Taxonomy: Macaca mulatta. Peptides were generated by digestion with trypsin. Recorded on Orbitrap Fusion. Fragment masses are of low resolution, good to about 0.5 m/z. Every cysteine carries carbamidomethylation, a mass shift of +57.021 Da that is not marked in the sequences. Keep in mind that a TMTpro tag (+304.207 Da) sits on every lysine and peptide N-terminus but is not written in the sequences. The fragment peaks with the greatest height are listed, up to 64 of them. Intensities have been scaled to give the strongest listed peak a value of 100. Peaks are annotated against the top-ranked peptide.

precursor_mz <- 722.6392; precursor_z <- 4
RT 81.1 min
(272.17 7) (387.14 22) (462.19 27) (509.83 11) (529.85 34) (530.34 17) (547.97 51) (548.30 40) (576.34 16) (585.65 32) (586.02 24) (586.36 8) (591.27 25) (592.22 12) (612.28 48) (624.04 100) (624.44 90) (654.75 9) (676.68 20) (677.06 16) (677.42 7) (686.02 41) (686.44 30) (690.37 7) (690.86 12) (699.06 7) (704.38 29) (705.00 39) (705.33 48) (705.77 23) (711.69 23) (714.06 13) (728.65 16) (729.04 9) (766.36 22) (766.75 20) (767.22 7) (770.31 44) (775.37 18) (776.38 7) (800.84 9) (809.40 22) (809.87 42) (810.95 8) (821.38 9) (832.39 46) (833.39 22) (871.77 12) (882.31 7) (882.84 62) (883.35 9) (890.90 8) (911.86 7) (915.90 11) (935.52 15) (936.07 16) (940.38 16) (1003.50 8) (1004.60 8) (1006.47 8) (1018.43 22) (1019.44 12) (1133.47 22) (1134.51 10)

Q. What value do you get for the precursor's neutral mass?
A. By the relation M = (m/z − 1.00728) × 4, M is 2886.528 Da.

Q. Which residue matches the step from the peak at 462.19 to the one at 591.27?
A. The gap equals 129.08 and corresponds to glutamate (E), which has a residue mass of 129.04.

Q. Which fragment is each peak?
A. y3-H2O (387.14), y4 (462.19), y9^2 (509.83), b4^2 (529.85), b10^3 (585.65), y5 (591.27), y5 iso1 (592.22), y11^2 or b11^3 (624.04), b12^3 (686.02), y6 (704.38), b13^3 (705.33), b14^3 (729.04), b15^3 (766.75), y7 (775.37), y7 iso1 (776.38), b9^2 (821.38), y8 (832.39), y8 iso1 (833.39), b18^3 (871.77), y16^2 (915.90), b11^2 (935.52), y9 (1018.43), y9 iso1 (1019.44), y10 (1133.47), y10 iso1 (1134.51)

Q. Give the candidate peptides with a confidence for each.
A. ALHKPENQDIDWGALEGETR
Posterior probability: 0.99
Alternative assignments: none

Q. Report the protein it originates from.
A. Lymphocyte cytosolic protein 1 (LCP1, F7HQU5), residues 385 to 404 (other genes whose proteins hold it: 1).